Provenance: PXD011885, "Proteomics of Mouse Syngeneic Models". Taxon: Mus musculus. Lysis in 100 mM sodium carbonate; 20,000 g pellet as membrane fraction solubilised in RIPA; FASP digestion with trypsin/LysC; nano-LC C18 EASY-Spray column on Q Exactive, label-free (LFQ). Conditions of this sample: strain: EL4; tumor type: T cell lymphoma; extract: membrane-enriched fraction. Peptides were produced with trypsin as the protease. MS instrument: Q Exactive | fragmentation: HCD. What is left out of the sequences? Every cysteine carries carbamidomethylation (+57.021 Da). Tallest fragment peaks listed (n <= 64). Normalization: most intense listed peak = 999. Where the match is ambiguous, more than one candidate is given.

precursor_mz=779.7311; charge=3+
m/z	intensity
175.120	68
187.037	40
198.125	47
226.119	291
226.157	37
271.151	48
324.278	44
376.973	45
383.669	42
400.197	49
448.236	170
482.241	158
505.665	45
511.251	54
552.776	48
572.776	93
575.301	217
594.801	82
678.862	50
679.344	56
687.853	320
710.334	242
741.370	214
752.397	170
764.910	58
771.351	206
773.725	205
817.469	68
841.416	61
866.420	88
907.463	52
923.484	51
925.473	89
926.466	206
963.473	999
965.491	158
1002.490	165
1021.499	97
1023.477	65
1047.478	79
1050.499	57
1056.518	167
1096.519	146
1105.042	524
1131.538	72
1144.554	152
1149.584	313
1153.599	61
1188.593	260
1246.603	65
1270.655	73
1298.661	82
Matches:
1. KPCNRPPGLEPQPGVFDCLR, 0.99
Theoretical neutral mass: 2336.1518 Da | Mass error: +8.4 ppm | Intensity explained: 63% | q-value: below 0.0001 | Neutral mass: 2336.171 Da
Marked peaks: y1 (175.120); PQ-28 internal (198.125); PQ internal (226.119); b2 (226.157); NR internal (271.151); y3 (448.236); y8^2 (482.241); b10^2 (575.301); y10^2 (594.801); b12-17^2 (679.344); b12^2 (687.853); y5 (710.334); parent-18^3 (773.725); y15^2 (841.416); y7 (866.420); b8 (907.463); y8 (963.473); y18^2 (1056.518); y19-17^2 (1096.519); y19^2 (1105.042); b10 (1149.584); y10 (1188.593)